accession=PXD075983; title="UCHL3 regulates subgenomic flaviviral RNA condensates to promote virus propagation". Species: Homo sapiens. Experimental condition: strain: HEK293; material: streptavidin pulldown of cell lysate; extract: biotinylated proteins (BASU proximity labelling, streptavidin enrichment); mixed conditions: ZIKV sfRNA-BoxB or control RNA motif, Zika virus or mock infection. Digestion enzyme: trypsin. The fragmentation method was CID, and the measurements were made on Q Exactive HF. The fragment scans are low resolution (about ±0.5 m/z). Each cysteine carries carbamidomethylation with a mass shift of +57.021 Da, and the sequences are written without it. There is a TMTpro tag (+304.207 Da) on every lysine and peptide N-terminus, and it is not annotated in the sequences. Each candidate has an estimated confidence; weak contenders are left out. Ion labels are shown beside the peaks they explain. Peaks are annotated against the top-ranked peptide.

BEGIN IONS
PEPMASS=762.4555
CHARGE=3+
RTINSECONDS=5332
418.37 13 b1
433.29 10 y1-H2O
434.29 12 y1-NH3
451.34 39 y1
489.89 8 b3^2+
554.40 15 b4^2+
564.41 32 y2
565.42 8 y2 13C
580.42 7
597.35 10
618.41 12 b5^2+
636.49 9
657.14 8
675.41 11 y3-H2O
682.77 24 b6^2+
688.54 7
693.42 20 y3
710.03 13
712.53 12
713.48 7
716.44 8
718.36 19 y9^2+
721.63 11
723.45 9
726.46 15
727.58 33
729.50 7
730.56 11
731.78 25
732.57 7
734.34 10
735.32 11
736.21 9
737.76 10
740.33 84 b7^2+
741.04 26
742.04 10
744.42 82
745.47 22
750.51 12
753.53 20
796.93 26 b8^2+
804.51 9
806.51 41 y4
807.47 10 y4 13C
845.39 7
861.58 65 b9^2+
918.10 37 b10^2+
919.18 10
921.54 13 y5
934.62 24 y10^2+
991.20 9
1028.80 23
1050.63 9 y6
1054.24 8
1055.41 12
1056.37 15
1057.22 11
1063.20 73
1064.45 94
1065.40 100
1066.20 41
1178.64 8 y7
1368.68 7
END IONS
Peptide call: IKQEQEDLELK
Certainty: almost certain
Molecular formula: C83[13C]21H176N18[15N]6O31
Mass error: -0.6 ppm
Intensity explained: 39%
Backbone bonds with an ion: 10 of 10
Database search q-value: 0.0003
Protein: Golgin subfamily A member 4 (GOLGA4, Q13439)
Location: 1979-1989
Taxon: Homo sapiens